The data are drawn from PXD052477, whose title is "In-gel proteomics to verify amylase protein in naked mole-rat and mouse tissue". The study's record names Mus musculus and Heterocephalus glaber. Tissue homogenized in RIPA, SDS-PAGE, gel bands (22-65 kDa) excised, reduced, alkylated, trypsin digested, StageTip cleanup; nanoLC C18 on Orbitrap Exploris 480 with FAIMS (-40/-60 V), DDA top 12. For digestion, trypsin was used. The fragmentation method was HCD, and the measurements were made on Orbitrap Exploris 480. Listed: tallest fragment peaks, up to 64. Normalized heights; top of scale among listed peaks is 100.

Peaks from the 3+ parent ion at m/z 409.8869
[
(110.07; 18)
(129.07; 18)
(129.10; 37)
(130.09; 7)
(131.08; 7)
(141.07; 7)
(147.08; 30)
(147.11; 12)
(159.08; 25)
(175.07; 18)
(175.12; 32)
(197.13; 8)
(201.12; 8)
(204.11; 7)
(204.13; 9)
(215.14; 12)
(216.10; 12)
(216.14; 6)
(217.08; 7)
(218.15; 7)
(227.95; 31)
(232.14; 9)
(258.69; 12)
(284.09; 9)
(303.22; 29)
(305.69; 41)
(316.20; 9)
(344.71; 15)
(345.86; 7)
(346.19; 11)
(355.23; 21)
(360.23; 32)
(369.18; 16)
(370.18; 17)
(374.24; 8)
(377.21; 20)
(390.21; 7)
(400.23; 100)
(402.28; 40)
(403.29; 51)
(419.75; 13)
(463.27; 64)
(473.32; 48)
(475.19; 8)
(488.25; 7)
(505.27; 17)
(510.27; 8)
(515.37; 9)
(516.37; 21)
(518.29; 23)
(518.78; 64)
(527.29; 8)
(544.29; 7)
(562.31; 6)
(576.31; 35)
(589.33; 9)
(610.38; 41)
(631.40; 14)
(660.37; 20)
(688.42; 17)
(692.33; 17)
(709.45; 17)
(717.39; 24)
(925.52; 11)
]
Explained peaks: y8++ (463.27), y9-NH3++ (518.78), y4 (473.32), y5 (610.38), y5++ (305.69), y3 (360.23), y1 (175.12), a2 (147.08), y9-H2O++ (518.29), y6++ (355.23), b2 (175.07), H immonium (110.07), y6 (709.45), y7++ (419.75), y8 (925.52), y2 (232.14), y9++ (527.29)
Call: SSQSEVHLKGR [firm]
PTMs: none; Monoisotopic mass: 1226.6367 Da; Mass error: +1.7 ppm; Intensity explained: 38%; Cleavages seen: 9 of 10; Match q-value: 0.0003; Order taken from the database: none